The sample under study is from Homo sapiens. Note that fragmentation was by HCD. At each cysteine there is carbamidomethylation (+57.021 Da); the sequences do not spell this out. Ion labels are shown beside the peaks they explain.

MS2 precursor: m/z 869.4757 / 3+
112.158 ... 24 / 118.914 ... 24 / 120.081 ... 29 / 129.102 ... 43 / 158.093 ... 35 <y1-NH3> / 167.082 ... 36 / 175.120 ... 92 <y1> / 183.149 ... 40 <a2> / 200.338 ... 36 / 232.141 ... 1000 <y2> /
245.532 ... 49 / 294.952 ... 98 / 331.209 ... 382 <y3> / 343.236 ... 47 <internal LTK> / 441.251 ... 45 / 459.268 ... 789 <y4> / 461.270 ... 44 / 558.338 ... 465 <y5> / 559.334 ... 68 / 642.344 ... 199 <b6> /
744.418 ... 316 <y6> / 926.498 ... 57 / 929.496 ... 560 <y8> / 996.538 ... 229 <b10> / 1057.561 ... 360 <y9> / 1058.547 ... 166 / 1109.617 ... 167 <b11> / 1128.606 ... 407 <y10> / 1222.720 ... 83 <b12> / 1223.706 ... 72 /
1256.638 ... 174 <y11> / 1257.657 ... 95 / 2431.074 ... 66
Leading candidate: PLTKSDPSVALLQQAQGQWVQVGR [98%]
Monoisotopic mass: 2605.3976 Da
Backbone bonds with an ion: 14 of 23
Source protein: Copine-7 (CPNE7, Q9UBL6)
Measured neutral mass: 2605.405 Da
Order not fixed by the main ion series: P1-D6, P7-A10, G17-Q18